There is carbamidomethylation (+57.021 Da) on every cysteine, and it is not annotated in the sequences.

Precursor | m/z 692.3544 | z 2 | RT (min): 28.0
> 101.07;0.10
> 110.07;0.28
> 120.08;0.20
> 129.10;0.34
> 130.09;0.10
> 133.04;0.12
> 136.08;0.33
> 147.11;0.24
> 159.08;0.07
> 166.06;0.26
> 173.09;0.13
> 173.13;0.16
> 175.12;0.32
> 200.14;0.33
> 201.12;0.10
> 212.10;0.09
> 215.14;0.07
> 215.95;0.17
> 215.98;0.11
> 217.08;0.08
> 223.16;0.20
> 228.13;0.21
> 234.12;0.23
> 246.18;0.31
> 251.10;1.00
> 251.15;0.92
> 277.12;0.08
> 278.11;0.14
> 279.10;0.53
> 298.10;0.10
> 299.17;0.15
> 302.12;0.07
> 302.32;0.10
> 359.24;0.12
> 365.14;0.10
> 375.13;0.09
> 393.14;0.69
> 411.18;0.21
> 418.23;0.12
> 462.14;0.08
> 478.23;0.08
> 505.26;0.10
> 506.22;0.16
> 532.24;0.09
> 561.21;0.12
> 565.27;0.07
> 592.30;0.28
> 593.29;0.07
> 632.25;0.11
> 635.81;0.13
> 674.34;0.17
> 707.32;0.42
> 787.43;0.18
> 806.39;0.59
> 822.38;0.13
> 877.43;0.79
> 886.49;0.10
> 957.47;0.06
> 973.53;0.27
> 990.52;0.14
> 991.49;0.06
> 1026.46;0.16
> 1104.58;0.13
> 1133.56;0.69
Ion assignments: {"175.12": "y1 +R", "359.24": "y3 +AI", "674.34": "y6 +AED", "787.43": "y7 +L", "886.49": "y8 +V", "973.53": "y9 +S", "1133.56": "y10 +C", "635.81": "y11(2+) +H", "251.15": "b2 +LH", "411.18": "b3 +C", "223.16": "a2", "110.07": "immonium H", "133.04": "immonium C(cam)"}
Possible identities:
* LHCSVLAEDAIR, probability 99%
Modified residues: only the fixed ones
Mass error: -2.4 ppm
Bonds covered: 8 of 11
Probably co-isolated: DYNLAVDSSGDVK [z=2] - y1 147.11, y2 246.18, b2 279.10, b3 393.14, y4 418.23, y5 505.26, b4 506.22, y6 592.30, y7 707.32, y8 806.39, y9 877.43, y10 990.52

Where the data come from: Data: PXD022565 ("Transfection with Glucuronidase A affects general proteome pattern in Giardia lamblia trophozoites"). Source organism: Giardia duodenalis assemblage B. Recorded for this sample: strain: WBC6; material: trophozoites; genotype: wild type (untransfected); medium: modified TYI-S-33. Proteolytic enzyme: trypsin. Fragmentation: HCD; instrument: Q Exactive HF.